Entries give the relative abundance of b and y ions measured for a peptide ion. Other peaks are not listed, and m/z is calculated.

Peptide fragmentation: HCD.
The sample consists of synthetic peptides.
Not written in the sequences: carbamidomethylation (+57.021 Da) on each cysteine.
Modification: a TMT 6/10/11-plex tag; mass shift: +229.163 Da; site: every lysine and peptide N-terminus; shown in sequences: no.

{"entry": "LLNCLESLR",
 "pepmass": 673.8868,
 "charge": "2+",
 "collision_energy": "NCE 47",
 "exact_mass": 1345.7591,
 "peakList": {"175.119": [95, "y1"], "288.203": [100, "y2"], "343.254": [29, "b1"], "375.235": [13, "y3"], "456.338": [17, "b2"], "504.278": [2, "y4"], "570.381": [23, "b3"], "617.362": [3, "y5"], "730.412": [16, "b4"], "777.392": [3, "y6"], "843.496": [4, "b5"], "891.435": [3, "y7"], "972.539": [4, "b6"], "1004.519": [7, "y8"], "1059.571": [1, "b7"]}}

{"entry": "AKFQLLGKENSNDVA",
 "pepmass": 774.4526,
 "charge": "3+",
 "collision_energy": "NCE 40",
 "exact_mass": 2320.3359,
 "peakList": {"189.123": [5, "y2"], "301.207": [15, "b1"], "329.736": [18, "b2²⁺"], "403.270": [20, "b3²⁺"], "467.300": [100, "b4²⁺"], "523.842": [37, "b5²⁺"], "580.384": [17, "b6²⁺"], "608.895": [8, "b7²⁺"], "658.465": [8, "b2"], "787.523": [5, "b8²⁺"], "805.534": [7, "b3"], "852.045": [3, "b9²⁺"], "909.066": [5, "b10²⁺"], "933.592": [20, "b4"], "1046.676": [13, "b5"], "1067.117": [5, "b13²⁺"], "1159.760": [7, "b6"], "1162.590": [7, "y9"], "1216.782": [4, "b7"], "1275.674": [3, "y10"], "1388.758": [2, "y11"]}}

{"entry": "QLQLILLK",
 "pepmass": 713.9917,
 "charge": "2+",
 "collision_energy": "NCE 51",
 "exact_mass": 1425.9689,
 "peakList": {"358.229": [100, "b1"], "376.276": [30, "y1"], "471.313": [44, "b2"], "489.360": [13, "y2"], "599.371": [80, "b3"], "602.444": [8, "y3"], "712.456": [19, "b4"], "715.528": [2, "y4"], "825.540": [8, "b5"]}}

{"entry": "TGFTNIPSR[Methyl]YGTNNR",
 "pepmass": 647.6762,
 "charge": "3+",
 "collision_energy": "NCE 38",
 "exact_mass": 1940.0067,
 "peakList": {"175.119": [30, "y1"], "289.162": [5, "y2"], "331.218": [10, "b1"], "388.239": [11, "b2"], "403.205": [2, "y3"], "504.252": [3, "y4"], "535.308": [27, "b3"], "539.773": [6, "y9²⁺"], "561.274": [15, "y5"], "596.315": [4, "y10²⁺"], "609.346": [6, "b9²⁺"], "636.355": [31, "b4"], "653.337": [4, "y11²⁺"], "703.860": [4, "y12²⁺"], "724.337": [25, "y6"], "750.398": [100, "b5"], "769.912": [2, "b12²⁺"], "777.395": [5, "y13²⁺"], "805.905": [19, "y14²⁺"], "826.933": [11, "b13²⁺"], "863.482": [22, "b6"], "883.955": [26, "b14²⁺"], "894.454": [34, "y7"]}}

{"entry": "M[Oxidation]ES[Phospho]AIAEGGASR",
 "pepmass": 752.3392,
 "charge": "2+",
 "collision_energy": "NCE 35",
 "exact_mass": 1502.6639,
 "peakList": {"175.119": [54, "y1"], "262.151": [11, "y2"], "333.188": [3, "y3"], "377.206": [19, "b1"], "390.210": [11, "y4"], "447.231": [100, "y5"], "506.248": [12, "b2"], "576.274": [26, "y6"], "647.311": [60, "y7"], "760.395": [28, "y8"], "831.432": [56, "y9"], "857.368": [11, "b5"], "928.405": [5, "b6"], "998.430": [5, "y10"]}}

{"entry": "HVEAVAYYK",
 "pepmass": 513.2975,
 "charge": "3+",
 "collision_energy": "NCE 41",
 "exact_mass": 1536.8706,
 "peakList": {"184.118": [6, "b1²⁺"], "233.652": [11, "b2²⁺"], "270.173": [1, "y2²⁺"], "298.174": [82, "b3²⁺"], "333.692": [83, "b4²⁺"], "367.229": [100, "b1"], "376.276": [86, "y1"], "383.226": [4, "b5²⁺"], "466.298": [39, "b2"], "539.339": [98, "y2"], "595.340": [80, "b3"], "666.377": [92, "b4"], "702.402": [37, "y3"], "765.446": [23, "b5"], "773.440": [27, "y4"], "836.483": [13, "b6"], "872.508": [2, "y5"]}}

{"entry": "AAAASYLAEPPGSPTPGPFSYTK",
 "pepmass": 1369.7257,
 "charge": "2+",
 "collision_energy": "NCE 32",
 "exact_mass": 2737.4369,
 "peakList": {"301.207": [5, "b1"], "372.244": [8, "b2"], "376.276": [8, "y1"], "443.282": [13, "b3"], "477.323": [7, "y2"], "514.319": [18, "b4"], "601.351": [19, "b5"], "640.387": [4, "y3"], "727.419": [6, "y4"], "764.414": [26, "b6"], "782.914": [2, "y13²⁺"], "831.440": [48, "y14²⁺"], "877.498": [38, "b7"], "948.535": [41, "b8"], "971.540": [5, "y6"], "1028.561": [2, "y7"], "1077.578": [100, "b9"], "1125.614": [30, "y8"], "1174.631": [5, "b10"], "1226.662": [2, "y9"], "1323.715": [13, "y10"], "1410.747": [3, "y11"], "1415.737": [2, "b13"], "1467.768": [5, "y12"], "1564.821": [5, "y13"], "1661.874": [27, "y14"], "1790.916": [1, "y15"]}}

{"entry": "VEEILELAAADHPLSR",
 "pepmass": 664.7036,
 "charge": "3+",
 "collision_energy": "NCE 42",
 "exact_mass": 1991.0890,
 "peakList": {"175.119": [13, "y1"], "236.648": [2, "y4²⁺"], "262.151": [7, "y2"], "305.177": [6, "y5²⁺"], "329.239": [11, "b1"], "362.690": [2, "y6²⁺"], "375.235": [5, "y3"], "398.209": [4, "y7²⁺"], "433.728": [5, "y8²⁺"], "458.281": [19, "b2"], "469.246": [4, "y9²⁺"], "472.288": [65, "y4"], "587.324": [95, "b3"], "609.347": [100, "y5"], "700.408": [95, "b4"], "724.374": [8, "y6"], "795.411": [10, "y7"], "813.492": [44, "b5"], "866.448": [17, "y8"], "937.485": [15, "y9"], "942.535": [50, "b6"], "1050.569": [5, "y10"], "1055.619": [4, "b7"], "1126.656": [2, "b8"], "1179.612": [2, "y11"]}}

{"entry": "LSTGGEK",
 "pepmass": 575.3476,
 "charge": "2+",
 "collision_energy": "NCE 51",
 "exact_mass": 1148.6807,
 "peakList": {"343.254": [100, "b1"], "376.276": [72, "y1"], "430.286": [52, "b2"], "505.318": [11, "y2"], "531.334": [11, "b3"], "562.340": [20, "y3"], "588.355": [14, "b4"], "619.361": [26, "y4"], "645.377": [12, "b5"], "720.409": [24, "y5"], "774.419": [11, "b6"], "807.441": [24, "y6"]}}

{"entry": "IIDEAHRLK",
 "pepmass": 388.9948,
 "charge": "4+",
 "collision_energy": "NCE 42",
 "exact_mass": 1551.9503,
 "peakList": {"261.511": [3, "y4³⁺"], "323.234": [8, "y3²⁺"], "343.254": [100, "b1"], "376.276": [45, "y1"], "391.764": [26, "y4²⁺"], "427.282": [25, "y5²⁺"], "456.338": [22, "b2"], "489.360": [29, "y2"], "491.803": [11, "y6²⁺"], "549.317": [8, "y7²⁺"], "571.365": [40, "b3"], "700.408": [6, "b4"]}}

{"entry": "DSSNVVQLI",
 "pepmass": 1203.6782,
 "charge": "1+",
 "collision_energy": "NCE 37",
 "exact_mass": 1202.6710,
 "peakList": {"132.102": [2, "y1"], "345.197": [17, "b1"], "432.229": [12, "b2"], "519.261": [18, "b3"], "633.304": [100, "b4"], "732.373": [65, "b5"], "831.441": [30, "b6"], "959.500": [18, "b7"]}}

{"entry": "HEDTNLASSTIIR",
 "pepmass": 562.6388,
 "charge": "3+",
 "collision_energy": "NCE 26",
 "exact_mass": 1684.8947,
 "peakList": {"175.119": [4, "y1"], "288.203": [3, "y2"], "306.153": [7, "b3²⁺"], "356.677": [8, "b4²⁺"], "367.229": [2, "b1"], "401.287": [4, "y3"], "413.698": [100, "b5²⁺"], "470.240": [65, "b6²⁺"], "496.272": [2, "b2"], "502.335": [9, "y4"], "505.759": [15, "b7²⁺"], "549.275": [4, "b8²⁺"], "589.367": [18, "y5"], "611.299": [6, "b3"], "676.399": [69, "y6"], "712.346": [5, "b4"], "747.436": [54, "y7"], "826.389": [23, "b5"], "860.520": [8, "y8"], "939.473": [4, "b6"], "974.563": [2, "y9"], "1010.510": [2, "b7"]}}